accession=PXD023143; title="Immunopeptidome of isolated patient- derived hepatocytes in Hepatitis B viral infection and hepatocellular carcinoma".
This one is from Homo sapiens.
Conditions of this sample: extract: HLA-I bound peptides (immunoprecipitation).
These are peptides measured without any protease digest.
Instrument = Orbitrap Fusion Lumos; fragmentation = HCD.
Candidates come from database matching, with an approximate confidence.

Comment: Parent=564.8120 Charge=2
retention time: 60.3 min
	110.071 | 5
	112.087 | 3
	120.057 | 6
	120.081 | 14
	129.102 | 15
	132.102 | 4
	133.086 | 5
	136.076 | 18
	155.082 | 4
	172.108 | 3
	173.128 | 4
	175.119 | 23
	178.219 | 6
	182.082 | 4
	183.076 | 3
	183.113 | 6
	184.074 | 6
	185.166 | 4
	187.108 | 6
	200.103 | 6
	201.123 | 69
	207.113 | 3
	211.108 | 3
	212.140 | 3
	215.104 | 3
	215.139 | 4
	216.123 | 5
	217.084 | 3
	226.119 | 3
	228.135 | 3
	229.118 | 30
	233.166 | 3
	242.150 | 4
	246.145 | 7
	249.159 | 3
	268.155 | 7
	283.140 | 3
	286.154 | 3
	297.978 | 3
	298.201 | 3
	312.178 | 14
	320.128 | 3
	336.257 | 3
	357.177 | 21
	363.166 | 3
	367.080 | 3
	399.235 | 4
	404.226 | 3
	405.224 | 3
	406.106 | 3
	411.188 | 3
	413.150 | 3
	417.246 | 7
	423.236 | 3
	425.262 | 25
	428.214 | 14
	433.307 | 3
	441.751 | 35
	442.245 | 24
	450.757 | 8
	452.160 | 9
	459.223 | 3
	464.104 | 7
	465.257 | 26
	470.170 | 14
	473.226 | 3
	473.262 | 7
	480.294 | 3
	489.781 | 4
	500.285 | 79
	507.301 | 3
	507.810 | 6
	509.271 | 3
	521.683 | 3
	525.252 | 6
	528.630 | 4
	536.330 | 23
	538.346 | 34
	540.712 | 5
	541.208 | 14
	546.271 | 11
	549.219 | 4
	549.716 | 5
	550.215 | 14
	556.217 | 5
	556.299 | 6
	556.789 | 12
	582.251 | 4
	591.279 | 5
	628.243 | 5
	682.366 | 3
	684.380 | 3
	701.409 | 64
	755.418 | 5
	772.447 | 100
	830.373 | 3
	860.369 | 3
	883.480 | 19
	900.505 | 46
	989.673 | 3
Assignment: DLQAYILHR, 99%
Modifications: none
Formula: C51H81N15O14
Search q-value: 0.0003
Protein: Protein TANC2 (TANC2, Q9HCD6)
Residues: 609-617
Organism: Homo sapiens
Order not fixed by the main ion series: none
Peak annotations: 772.447: y6; 201.123: a2; 701.409: y5; 900.505: y7; 538.346: y4; 229.118: b2; 425.262: y3; 442.245: y7-17(2+); 175.119: y1; 357.177: b3; 883.480: y7-17; 136.076: Imm-Y; 312.178: y2; 428.214: b4; 450.757: y7(2+); 556.299: p-17(2+); 200.103: internal-QA; 755.418: y6-17; 110.071: Imm-H; 591.279: b5; 242.150: internal-LQ; 112.087: Imm-R-17; 172.108: internal-QA-28; 507.301: y8(2+); 684.380: y5-17; 363.166: internal-QAY; 411.188: b4-17; 211.108: b2-18